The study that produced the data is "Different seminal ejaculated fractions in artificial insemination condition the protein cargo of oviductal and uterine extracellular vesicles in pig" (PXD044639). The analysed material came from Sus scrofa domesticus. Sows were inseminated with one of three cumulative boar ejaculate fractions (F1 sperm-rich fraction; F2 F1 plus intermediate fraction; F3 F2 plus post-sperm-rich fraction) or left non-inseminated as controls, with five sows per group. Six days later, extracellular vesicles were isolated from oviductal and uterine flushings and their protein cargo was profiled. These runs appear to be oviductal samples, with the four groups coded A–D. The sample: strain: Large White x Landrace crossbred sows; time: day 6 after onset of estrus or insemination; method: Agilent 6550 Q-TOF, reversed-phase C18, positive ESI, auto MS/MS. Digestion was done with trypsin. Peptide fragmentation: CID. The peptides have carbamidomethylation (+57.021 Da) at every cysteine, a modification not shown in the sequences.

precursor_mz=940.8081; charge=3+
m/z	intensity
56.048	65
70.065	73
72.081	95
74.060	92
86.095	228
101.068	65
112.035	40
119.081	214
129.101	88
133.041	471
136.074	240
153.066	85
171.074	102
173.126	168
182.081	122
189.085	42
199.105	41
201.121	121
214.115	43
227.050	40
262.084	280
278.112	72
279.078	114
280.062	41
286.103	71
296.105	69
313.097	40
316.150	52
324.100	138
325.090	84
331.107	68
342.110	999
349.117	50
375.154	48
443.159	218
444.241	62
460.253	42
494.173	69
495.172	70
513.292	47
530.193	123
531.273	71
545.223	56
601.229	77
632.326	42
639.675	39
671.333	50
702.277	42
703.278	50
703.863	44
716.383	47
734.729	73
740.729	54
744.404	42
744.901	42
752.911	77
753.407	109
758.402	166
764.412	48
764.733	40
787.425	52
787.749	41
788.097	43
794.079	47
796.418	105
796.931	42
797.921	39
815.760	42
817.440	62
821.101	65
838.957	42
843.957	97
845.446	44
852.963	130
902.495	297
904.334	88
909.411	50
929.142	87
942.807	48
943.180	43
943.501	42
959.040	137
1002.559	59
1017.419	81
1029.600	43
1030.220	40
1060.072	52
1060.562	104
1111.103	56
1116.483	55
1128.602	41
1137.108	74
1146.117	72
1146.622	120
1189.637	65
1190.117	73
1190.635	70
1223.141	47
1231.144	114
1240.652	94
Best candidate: TVDKSTGKPTLYNVSLVLSDTASTCY
Match confidence: 0.99
Calculated mass: 2819.3899 Da
Precursor mass error: +4.5 ppm
Cleavages seen: 18 of 25
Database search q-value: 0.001
Observed mass: 2819.402 Da
Residues the ladder does not order: T1-V2, G7-K8, P9-V14
Fragment annotation: 342.110: y2; 133.041: imm C(cam); 902.495: b17(2+); 262.084: int TC; 136.074: imm Y; 86.095: imm L/I; 443.159: y3; 173.126: a2; 324.100: y2-18; 959.040: b18(2+); 852.963: b16(2+); 530.193: y4; 182.081: y1; 201.121: b2; 1146.622: b22(2+) M+1; 1231.144: b24-18(2+); 753.407: b14(2+) M+1; 796.418: b15(2+); 843.957: b16-18(2+); 72.081: imm V; 74.060: a1; 904.334: y8; 1017.419: y9; 601.229: y5; 752.911: b14(2+); 1137.108: b22-18(2+); 70.065: imm P; 278.112: int YN; 1146.117: b22(2+); 531.273: b5; 331.107: int STC-18; 1189.637: b23(2+); 817.440: b8; 444.241: b4; 1002.559: b19(2+); 1116.483: y10; 316.150: b3; 1060.072: b20(2+); 787.425: b15-18(2+); 671.333: b7-18; 349.117: int STC; 214.115: b4-17(2+); 702.277: y6; 632.326: b6